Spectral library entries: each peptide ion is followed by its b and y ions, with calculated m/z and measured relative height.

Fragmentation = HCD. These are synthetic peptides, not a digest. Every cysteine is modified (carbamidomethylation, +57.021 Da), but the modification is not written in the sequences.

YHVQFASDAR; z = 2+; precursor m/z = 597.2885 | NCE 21
(175.119;2) y1
(246.156;68) y2
(301.130;100) b2
(361.183;2) y3
(400.198;46) b3
(447.227;1) y8++
(448.215;6) y4
(515.757;39) y9++
(519.252;12) y5
(528.257;14) b4
(666.321;17) y6
(675.325;8) b5
(746.362;4) b6
(794.379;36) y7
(833.394;1) b7
(893.448;63) y8
(948.421;27) b8
(1019.458;1) b9

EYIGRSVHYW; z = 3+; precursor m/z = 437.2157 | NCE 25
(205.097;22) y1
(293.113;1) b2
(368.160;12) y2
(424.214;2) y6++
(452.725;100) y7++
(471.743;1) b8++
(505.219;1) y3
(509.267;32) y8++
(553.275;1) b9++
(590.799;4) y9++
(604.288;9) y4
(691.320;1) y5
(805.420;1) b7

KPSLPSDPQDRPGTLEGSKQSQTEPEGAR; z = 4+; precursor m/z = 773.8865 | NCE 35
(157.097;14) b3++
(175.119;22) y1
(226.155;38) b2
(303.178;22) y3
(426.271;23) b4
(529.273;100) y5
(615.807;11) y11++
(658.315;29) y6
(659.323;9) y12++
(687.834;6) y13++
(688.352;6) b13++
(725.383;47) b7
(752.355;9) y14++
(759.363;53) y7
(790.054;42) y22+++
(859.939;7) b16++
(887.422;31) y8
(888.450;17) b17++
(889.758;41) y25+++
(927.453;9) y26+++
(931.966;9) b18++
(936.458;9) y18++
(974.454;59) y9
(1014.509;10) y19++
(1102.512;17) y10
(1184.578;17) y22++
(1334.134;12) y25++

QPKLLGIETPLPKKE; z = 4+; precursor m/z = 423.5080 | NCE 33
(148.060;6) y1
(226.119;2) b2
(251.155;10) y4++
(276.155;45) y2
(307.697;1) y5++
(352.210;1) y9+++
(354.214;1) b3
(356.224;28) y6++
(404.250;12) y3
(406.747;12) y7++
(440.269;1) b8++
(467.298;1) b4
(471.269;6) y8++
(490.792;1) b9++
(501.303;100) y4
(515.324;1) b14+++
(527.811;1) y9++
(556.322;5) y10++
(580.382;1) b5
(614.387;7) y5
(637.403;1) b6
(711.440;26) y6
(733.453;5) y13++
(812.488;6) y7
(879.530;1) b8
(941.530;3) y8

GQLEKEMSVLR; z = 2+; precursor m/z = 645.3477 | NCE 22
(175.119;23) y1
(186.087;68) b2
(299.171;14) b3
(428.214;38) b4
(474.303;14) y4
(496.266;13) y8++
(552.808;100) y9++
(605.344;14) y5
(685.352;17) b6
(734.387;88) y6
(862.482;70) y7
(991.524;66) y8
(1104.608;51) y9

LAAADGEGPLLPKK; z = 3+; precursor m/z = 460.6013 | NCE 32
(147.113;16) y1
(185.128;52) b2
(256.166;12) b3
(275.208;8) y2
(327.203;2) b4
(348.244;13) y6++
(372.261;100) y3
(376.755;12) y7++
(442.230;4) b5
(469.787;13) y9++
(485.345;19) y4
(499.251;5) b6
(527.301;24) y10++
(562.819;23) y11++
(598.338;42) y12++
(598.429;7) y5
(628.294;3) b7
(633.856;30) y13++
(685.315;6) b8
(695.481;19) y6
(752.503;39) y7
(782.368;2) b9
(881.545;6) y8
(895.452;4) b10
(938.567;16) y9
(1053.594;17) y10
(1124.631;5) y11

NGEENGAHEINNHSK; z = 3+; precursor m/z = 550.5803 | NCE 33
(147.113;17) y1
(172.072;29) b2
(234.145;20) y2
(489.741;31) y8++
(553.771;62) y10++
(599.290;27) y5
(610.792;86) y11++
(675.313;100) y12++
(739.835;42) y13++
(768.345;79) y14++
(841.416;27) y7
(978.475;31) y8

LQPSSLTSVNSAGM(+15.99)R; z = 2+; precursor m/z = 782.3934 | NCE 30
(175.119;3) y1
(242.150;31) b2
(339.203;2) b3
(379.176;5) y3
(450.213;3) y4
(513.267;1) b5
(537.245;6) y5
(626.351;1) b6
(651.288;16) y6
(661.822;100) y13++
(750.356;9) y7
(837.388;20) y8
(938.436;28) y9
(1051.520;6) y10
(1138.552;10) y11
(1225.584;7) y12
(1322.637;54) y13

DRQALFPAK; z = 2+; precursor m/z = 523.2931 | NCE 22
(147.113;22) y1
(218.150;2) y2
(272.135;3) b2
(315.203;60) y3
(366.195;3) b6++
(414.722;12) b7++
(450.240;3) b8++
(462.271;11) y4
(465.780;100) y8++
(471.231;3) b4
(575.355;1) y5
(584.315;18) b5
(646.392;1) y6
(731.383;71) b6
(774.451;4) y7
(899.473;30) b8

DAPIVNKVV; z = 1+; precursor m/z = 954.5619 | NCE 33
(284.124;100) b3
(345.250;18) y3
(397.208;76) b4
(459.293;13) y4
(496.277;34) b5
(558.361;5) y5
(610.320;8) b6
(768.498;12) y7
(837.483;41) b8

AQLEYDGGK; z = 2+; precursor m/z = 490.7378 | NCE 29
(147.113;4) y1
(200.103;75) b2
(204.134;4) y2
(261.156;23) y3
(313.187;8) b3
(376.183;27) y4
(391.190;2) y7++
(442.230;1) b4
(455.219;2) y8++
(539.246;34) y5
(668.289;34) y6
(781.373;100) y7

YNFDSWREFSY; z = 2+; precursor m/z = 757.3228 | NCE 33
(182.081;41) y1
(269.113;38) y2
(278.114;100) b2
(416.182;2) y3
(425.182;7) b3
(540.209;3) b4
(549.736;2) b8++
(701.325;30) y5
(887.405;33) y6
(969.421;9) b7
(974.437;91) y7
(1089.464;74) y8
(1098.464;13) b8
(1236.532;73) y9
(1245.532;9) b9
(1332.564;4) b10
(1350.575;15) y10

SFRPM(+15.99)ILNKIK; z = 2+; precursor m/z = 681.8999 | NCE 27
(147.113;30) y1
(235.108;3) b2
(260.197;38) y2
(374.694;4) b6++
(388.292;8) y3
(391.209;20) b3
(431.236;4) b7++
(502.335;5) y4
(552.305;14) b9++
(608.847;100) b10++
(635.297;5) b5
(748.381;16) b6
(861.465;36) b7
(972.591;7) y8
(975.508;38) b8
(1103.603;40) b9
(1216.687;14) b10

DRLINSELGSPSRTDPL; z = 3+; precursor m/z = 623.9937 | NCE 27
(132.102;10) y1
(229.155;55) y2
(272.135;3) b2
(344.182;2) y3
(350.193;5) b6++
(385.219;3) b3
(393.211;47) y7++
(414.714;12) b7++
(436.727;8) y8++
(445.229;3) y4
(465.238;2) y9++
(471.256;7) b8++
(498.303;13) b4
(499.767;8) b9++
(521.780;2) y10++
(543.283;5) b10++
(601.330;2) y5
(612.346;20) b5
(688.362;7) y6
(699.378;21) b6
(713.376;5) b13++
(763.900;6) b14++
(785.415;85) y7
(821.413;70) b15++
(828.421;100) b7
(869.940;5) b16++
(872.447;17) y8
(929.469;55) y9
(941.505;16) b8
(998.527;17) b9
(1042.553;8) y10
(1085.559;9) b10